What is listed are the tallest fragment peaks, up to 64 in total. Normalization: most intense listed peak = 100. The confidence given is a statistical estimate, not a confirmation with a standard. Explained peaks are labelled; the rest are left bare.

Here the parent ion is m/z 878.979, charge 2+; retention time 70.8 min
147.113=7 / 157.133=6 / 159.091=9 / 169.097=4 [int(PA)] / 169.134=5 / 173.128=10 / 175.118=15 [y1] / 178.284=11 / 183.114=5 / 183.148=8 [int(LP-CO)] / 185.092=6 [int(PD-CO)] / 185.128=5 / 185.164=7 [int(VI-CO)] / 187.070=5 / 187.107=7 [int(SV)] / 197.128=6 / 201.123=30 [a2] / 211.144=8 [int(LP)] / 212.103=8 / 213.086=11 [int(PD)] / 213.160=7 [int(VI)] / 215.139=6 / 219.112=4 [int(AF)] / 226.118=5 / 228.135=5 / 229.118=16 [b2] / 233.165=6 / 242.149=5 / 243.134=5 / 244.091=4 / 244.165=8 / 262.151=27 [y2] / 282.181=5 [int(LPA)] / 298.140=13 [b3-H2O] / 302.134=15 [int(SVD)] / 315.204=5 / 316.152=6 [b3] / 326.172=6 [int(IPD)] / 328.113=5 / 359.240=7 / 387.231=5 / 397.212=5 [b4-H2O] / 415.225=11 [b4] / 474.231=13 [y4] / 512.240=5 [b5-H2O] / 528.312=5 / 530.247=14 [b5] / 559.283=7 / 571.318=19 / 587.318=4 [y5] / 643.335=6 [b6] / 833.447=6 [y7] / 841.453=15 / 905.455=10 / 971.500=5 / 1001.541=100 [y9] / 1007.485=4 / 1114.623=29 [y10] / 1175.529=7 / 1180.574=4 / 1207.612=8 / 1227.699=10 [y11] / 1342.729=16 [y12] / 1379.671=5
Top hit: DISVDILPAFVIPDSR - confident, 99%
Modified residues: none
Calculated mass: 1755.9407 Da
Cleavages seen: 11 of 15
Precursor neutral mass: 1755.943 Da
Order taken from the database: D1-I2, P8-A9, F10-V11, P13-D14

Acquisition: The protease used was trypsin. Spectra were acquired on Orbitrap Fusion Lumos.